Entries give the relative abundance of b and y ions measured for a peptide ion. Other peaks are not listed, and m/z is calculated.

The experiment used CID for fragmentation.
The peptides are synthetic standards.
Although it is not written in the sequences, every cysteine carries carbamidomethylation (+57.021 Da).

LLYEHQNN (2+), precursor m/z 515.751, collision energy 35
227.175	29 = b2
247.104	3 = y2
328.674	2 = b5 2+
375.162	5 = y3
390.239	5 = b3
402.667	18 = y6 2+
449.725	46 = b7 2+
459.209	13 = y7 2+
641.264	12 = y5
656.340	6 = b5
784.399	7 = b6
804.327	100 = y6
898.442	20 = b7
917.411	5 = y7

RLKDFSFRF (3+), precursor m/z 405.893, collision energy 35
166.086	10 = y1
235.132	28 = y3 2+
257.161	44 = b4 2+
270.192	13 = b2
278.648	5 = y4 2+
322.187	15 = y2
330.695	57 = b5 2+
352.182	23 = y5 2+
374.211	5 = b6 2+
398.287	41 = b3
469.256	54 = y3
473.743	2 = y7 2+
513.314	38 = b4
525.796	7 = b8 2+
530.285	3 = y8 2+
556.288	100 = y4
660.383	3 = b5
703.356	26 = y5
818.383	7 = y6

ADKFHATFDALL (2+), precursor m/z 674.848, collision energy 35
245.186	2 = y2
431.250	1 = y4
444.235	1 = y8 2+
459.727	3 = b8 2+
462.235	2 = b4
517.769	4 = y9 2+
552.759	24 = b10 2+
578.318	3 = y5
581.816	5 = y10 2+
599.294	8 = b5
609.301	100 = b11 2+
639.330	1 = y11 2+
750.403	2 = y7
771.378	5 = b7
887.462	3 = y8
918.447	5 = b8
1033.474	6 = b9
1034.531	4 = y9
1104.511	8 = b10
1217.595	2 = b11

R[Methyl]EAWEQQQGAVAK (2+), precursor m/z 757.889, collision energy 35
218.150	5 = y2
287.171	3 = y6 2+
300.167	8 = b2
317.218	24 = y3
351.201	10 = y7 2+
371.204	6 = b3
388.255	37 = y4
407.696	5 = b6 2+
415.230	3 = y8 2+
445.277	35 = y5
471.725	16 = b7 2+
535.754	10 = b8 2+
557.283	23 = b4
564.265	48 = b9 2+
573.336	26 = y6
599.784	54 = b10 2+
608.309	5 = y11 2+
649.318	26 = b11 2+
672.831	8 = y12 2+
684.836	23 = b12 2+
686.326	49 = b5
701.394	28 = y7
814.384	21 = b6
829.453	32 = y8
942.443	50 = b7
958.495	11 = y9
1070.501	50 = b8
1127.523	21 = b9
1144.575	6 = y10
1198.560	68 = b10
1215.612	11 = y11
1297.628	100 = b11
1344.654	12 = y12
1368.666	56 = b12

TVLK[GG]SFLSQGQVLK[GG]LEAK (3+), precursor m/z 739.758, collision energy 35
218.150	2 = y2
314.207	3 = b3
347.193	3 = y3
395.727	2 = b6 2+
408.253	4 = y6 2+
452.269	2 = b7 2+
457.787	3 = y7 2+
460.277	11 = y4
495.785	2 = b8 2+
521.816	2 = y8 2+
550.327	5 = y9 2+
556.345	13 = b4
559.814	5 = b9 2+
588.325	3 = b10 2+
614.356	7 = y10 2+
643.377	6 = b5
652.354	10 = b11 2+
657.872	24 = y11 2+
701.888	40 = b12 2+
702.414	26 = y5
714.414	9 = y12 2+
758.430	3 = b13 2+
787.949	14 = y13 2+
790.446	8 = b6
815.499	33 = y6
831.465	38 = y14 2+
879.499	10 = b14 2+
903.530	18 = b7
914.567	19 = y7
936.041	21 = b15 2+
952.534	26 = y15 2+
990.562	7 = b8
1000.562	14 = b16 2+
1009.076	100 = y16 2+
1036.081	9 = b17 2+
1042.625	2 = y8
1058.610	1 = y17 2+
1099.647	9 = y9
1118.620	5 = b9
1175.642	2 = b10
1227.706	2 = y10
1303.700	2 = b11
1314.738	2 = y11
1402.769	2 = b12
1515.853	2 = b13

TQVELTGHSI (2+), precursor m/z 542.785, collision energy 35
219.134	4 = y2
230.114	53 = b2
329.182	20 = b3
356.193	3 = y3
378.698	1 = y7 2+
413.214	19 = y4
428.232	2 = y8 2+
433.722	3 = b8 2+
458.225	11 = b4
477.238	10 = b9 2+
492.261	2 = y9 2+
514.262	30 = y5
571.309	12 = b5
627.346	22 = y6
672.356	10 = b6
756.389	47 = y7
855.457	100 = y8
866.437	6 = b8
953.469	2 = b9

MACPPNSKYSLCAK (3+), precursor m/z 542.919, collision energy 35
203.085	5 = b2
363.116	18 = b3
478.747	2 = y8 2+
525.231	3 = b9 2+
578.297	1 = y5
584.295	4 = y10 2+
632.821	100 = y11 2+
705.304	2 = b12 2+
712.837	87 = y12 2+
741.360	3 = y6
748.355	41 = y13 2+

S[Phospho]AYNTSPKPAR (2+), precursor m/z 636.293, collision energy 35
246.156	1 = y2
284.682	3 = y5 2+
328.198	1 = y6 2+
343.209	51 = y3
378.722	3 = y7 2+
402.106	11 = b3
435.743	62 = y8 2+
471.304	6 = y4
516.149	4 = b4
517.275	100 = y9 2+
549.237	3 = b10 2+
552.793	97 = y10 2+
568.357	75 = y5
617.197	15 = b5
655.389	50 = y6
704.229	3 = b6
756.436	30 = y7
870.479	39 = y8
929.376	4 = b8
1097.466	5 = b10

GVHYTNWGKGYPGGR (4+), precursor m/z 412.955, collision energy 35
175.119	3 = y1
193.611	68 = y4 2+
232.140	10 = y2
279.637	2 = b5 2+
289.162	68 = y3
294.156	2 = b3
326.503	23 = y9 3+
336.659	10 = b6 2+
364.518	7 = y10 3+
367.701	3 = y7 2+
386.215	36 = y4
396.212	86 = y8 2+
398.200	12 = y11 3+
421.868	13 = b11 3+
429.698	14 = b7 2+
452.555	2 = y12 3+
454.219	16 = b12 3+
457.219	2 = b4
458.209	3 = b8 2+
473.226	6 = b13 3+
489.251	76 = y9 2+
492.234	8 = b14 3+
498.241	5 = y13 3+
522.257	1 = b9 2+
531.264	1 = y14 3+
546.273	3 = y10 2+
550.767	5 = b10 2+
558.267	9 = b5
606.299	3 = y6
632.299	100 = b11 2+
672.310	12 = b6
678.328	2 = y12 2+

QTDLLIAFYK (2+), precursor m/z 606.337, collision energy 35
310.176	13 = y2
457.245	27 = y3
458.225	13 = b4
528.282	100 = y4
641.366	87 = y5
754.450	53 = y6
755.430	27 = b7
867.534	7 = y7
982.561	13 = y8
1083.609	13 = y9